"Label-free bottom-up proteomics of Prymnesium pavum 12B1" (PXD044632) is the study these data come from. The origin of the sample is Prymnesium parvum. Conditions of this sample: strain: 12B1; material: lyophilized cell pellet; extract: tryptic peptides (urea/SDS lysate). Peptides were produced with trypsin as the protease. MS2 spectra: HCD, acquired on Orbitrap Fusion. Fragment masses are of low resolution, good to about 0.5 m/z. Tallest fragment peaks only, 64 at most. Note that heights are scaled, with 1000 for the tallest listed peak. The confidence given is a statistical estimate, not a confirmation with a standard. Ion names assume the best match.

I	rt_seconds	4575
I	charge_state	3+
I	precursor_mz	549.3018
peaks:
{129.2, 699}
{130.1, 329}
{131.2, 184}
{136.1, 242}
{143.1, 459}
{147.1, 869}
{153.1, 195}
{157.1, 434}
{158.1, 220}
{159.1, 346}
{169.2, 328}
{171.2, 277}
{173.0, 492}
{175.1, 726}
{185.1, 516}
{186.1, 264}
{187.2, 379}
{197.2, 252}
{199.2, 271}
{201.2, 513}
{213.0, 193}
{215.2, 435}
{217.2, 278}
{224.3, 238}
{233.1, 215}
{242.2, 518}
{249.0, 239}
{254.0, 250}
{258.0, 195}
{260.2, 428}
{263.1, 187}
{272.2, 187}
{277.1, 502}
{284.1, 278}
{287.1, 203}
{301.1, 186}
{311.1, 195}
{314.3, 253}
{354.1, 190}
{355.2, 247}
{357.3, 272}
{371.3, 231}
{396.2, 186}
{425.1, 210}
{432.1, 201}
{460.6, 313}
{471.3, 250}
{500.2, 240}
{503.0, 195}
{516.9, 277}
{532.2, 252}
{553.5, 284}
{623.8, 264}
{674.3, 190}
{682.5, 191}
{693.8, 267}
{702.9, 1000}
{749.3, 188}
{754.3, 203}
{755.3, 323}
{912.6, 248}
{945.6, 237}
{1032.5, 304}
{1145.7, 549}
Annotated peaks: 129.2: b2 or y1-H2O, 147.1: y1, 242.2: b3, 260.2: y2, 371.3: y3-H2O, 516.9: y9++, 623.8: y11++, 674.3: y12++, 693.8: b14++ or y13-H2O++, 702.9: y13++, 945.6: y8 or b10, 1032.5: y9, 1145.7: y10
Best match: AGLGTTLSDEKLAELK
Confidence: 99%
Mods: none
Intensity explained: 29%
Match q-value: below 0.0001
Protein match: fructose-bisphosphate aldolase (AB1Y20_017193, A0AB34IAX9)
Taxon: Prymnesium parvum
Observed mass: 1644.884 Da